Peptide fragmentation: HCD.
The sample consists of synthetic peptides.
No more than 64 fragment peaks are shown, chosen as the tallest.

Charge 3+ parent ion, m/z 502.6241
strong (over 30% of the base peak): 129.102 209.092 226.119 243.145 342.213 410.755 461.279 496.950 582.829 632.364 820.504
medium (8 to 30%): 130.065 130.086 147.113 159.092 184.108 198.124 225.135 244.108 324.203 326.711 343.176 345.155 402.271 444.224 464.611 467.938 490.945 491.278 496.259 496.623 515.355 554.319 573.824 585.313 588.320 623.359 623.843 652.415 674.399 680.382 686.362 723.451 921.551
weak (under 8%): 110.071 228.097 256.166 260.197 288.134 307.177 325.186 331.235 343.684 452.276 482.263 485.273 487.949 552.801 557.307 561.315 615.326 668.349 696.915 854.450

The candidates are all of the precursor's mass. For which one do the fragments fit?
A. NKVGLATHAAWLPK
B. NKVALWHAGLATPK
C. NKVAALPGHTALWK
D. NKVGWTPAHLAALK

D, peptide NKVGWTPAHLAALK. Ion matches (b and y): 8 for A, 6 for B, 6 for C and 26 for D.

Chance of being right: 0.99
Peak annotations: 820.504 y8, 632.364 y12²⁺, 496.950 parent-NH3³⁺, 410.755 y8²⁺, 582.829 y11²⁺, 129.102 y1-H2O, 243.145 b2, 226.119 b2-NH3, 342.213 b3, 461.279 y9²⁺, 623.843 b12²⁺, 652.415 y6, 326.711 y6²⁺, 147.113 y1, 464.611 y13³⁺, 515.355 y5, 244.108 int GW, 573.824 y11-H2O²⁺, 921.551 y9, 686.362 b6, 444.224 int VGWT, 623.359 y12-H2O²⁺, 159.092 W immonium, 496.623 parent-H2O³⁺, 402.271 y4, 496.259 b9²⁺, 723.451 y7, 554.319 y10²⁺, 324.203 b3-H2O, 130.086 y1-NH3, 345.155 int GWT, 585.313 b5, 588.320 b11²⁺, 680.382 b13²⁺, 225.135 b2-H2O, 343.176 int VGW, 110.071 H immonium, 325.186 b3-NH3, 561.315 int PAHLAA, 260.197 y2, 452.276 y9-H2O²⁺, 615.326 b12-NH3²⁺, 668.349 b6-H2O, 552.801 b10²⁺, 854.450 b8, 256.166 int LAA, 288.134 int WT, 331.235 y3, 343.684 b6²⁺